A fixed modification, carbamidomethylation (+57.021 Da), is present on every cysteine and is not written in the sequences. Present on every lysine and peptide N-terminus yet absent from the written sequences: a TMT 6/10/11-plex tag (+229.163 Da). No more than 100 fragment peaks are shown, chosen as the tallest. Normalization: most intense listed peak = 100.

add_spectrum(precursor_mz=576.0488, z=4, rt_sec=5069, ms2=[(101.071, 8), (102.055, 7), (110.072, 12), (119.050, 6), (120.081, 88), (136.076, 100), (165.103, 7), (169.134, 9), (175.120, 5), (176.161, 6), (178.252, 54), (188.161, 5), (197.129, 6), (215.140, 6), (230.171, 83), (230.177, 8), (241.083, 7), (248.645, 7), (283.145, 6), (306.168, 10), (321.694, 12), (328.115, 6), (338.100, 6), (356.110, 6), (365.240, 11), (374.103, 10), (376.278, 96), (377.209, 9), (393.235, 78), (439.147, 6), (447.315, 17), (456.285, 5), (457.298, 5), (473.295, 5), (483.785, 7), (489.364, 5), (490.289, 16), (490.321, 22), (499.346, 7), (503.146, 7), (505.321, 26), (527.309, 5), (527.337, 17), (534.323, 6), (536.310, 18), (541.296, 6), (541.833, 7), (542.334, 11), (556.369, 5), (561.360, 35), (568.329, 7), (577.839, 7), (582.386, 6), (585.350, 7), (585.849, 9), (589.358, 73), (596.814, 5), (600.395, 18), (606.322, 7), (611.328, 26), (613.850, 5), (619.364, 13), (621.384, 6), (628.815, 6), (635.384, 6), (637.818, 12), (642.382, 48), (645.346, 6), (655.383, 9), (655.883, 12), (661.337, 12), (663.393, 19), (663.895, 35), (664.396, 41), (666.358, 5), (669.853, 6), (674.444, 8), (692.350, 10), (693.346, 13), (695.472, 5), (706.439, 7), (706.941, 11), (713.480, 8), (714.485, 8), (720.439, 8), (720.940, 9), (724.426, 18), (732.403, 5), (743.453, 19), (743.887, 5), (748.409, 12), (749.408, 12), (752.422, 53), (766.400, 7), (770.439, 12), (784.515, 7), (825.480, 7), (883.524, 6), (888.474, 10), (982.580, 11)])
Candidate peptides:
- YPVYFQEDM[Oxidation]LQHEK: 99%
Modifications: oxidation on M9
Cleavages seen: 10 of 13
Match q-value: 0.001
Source protein: Cys-tRNA(Pro)/Cys-tRNA(Cys) deacylase (Dhaf_4879, B8G0D7)
Position in protein: 115-128
Measured neutral mass: 2300.166 Da
Order not shown by the fragments: F5-Q6, E7-M9
Peaks accounted for:
101.071,Q immonium
102.055,E immonium
110.072,H immonium
120.081,F immonium
136.076,Y immonium
169.134,internal PV-CO
197.129,internal PV
230.171,cleaved tag
321.694,y3(2+)
365.240,a1
376.278,y1
377.209,y4-NH3(2+)
393.235,b1
490.289,b2
505.321,y2
561.360,a3
589.358,b3
628.815,y8-H2O(2+)
637.818,y8(2+)
642.382,y3
724.426,a4
752.422,b4
770.439,y4
883.524,y5

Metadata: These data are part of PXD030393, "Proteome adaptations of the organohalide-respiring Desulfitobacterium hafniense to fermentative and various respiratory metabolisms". The sample is from Desulfitobacterium hafniense DCB-2. Recorded for this sample: strain: DCB-2; material: cells; extract: OFF-Gel peptide fraction; fraction: 03. The enzyme used for digestion was trypsin. Instrument used: Orbitrap Fusion Lumos. Fragmentation used: HCD.